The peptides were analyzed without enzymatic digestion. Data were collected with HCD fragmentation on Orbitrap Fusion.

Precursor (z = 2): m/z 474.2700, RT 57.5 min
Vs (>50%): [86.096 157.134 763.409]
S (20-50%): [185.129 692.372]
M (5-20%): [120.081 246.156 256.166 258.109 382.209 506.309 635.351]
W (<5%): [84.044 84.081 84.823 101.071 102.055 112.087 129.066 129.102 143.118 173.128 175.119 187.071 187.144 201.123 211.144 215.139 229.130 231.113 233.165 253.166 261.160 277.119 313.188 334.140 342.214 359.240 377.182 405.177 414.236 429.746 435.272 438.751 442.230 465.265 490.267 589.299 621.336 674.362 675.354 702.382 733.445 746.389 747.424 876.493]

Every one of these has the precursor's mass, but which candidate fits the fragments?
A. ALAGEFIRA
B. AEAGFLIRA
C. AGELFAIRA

ALAGEFIRA, choice A. How many b and y ions does each candidate match? 16 for A, 7 for B and 9 for C.

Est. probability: 0.99
Peak identities: 84.04 [imm(E-18)], 86.10 [imm(L/I)], 101.07 [internal AG-28], 102.06 [imm(E)], 112.09 [imm(R-17)], 120.08 [imm(F)], 129.07 [internal AG], 157.13 [a2], 185.13 [b2], 187.07 [internal GE], 229.13 [y2-17], 233.17 [internal FI-28], 246.16 [y2], 256.17 [b3], 258.11 [internal AGE], 261.16 [internal FI], 277.12 [internal EF], 313.19 [b4], 334.14 [internal GEF], 342.21 [y3-17], 359.24 [y3], 382.21 [y7^2], 405.18 [internal AGEF], 414.24 [a5], 429.75 [b8^2], 438.75 [y8^2], 442.23 [b5], 465.27 [parent-18^2], 506.31 [y4], 589.30 [b6], 635.35 [y5], 674.36 [y6-18], 692.37 [y6], 702.38 [b7], 746.39 [y7-17], 763.41 [y7], 876.49 [y8]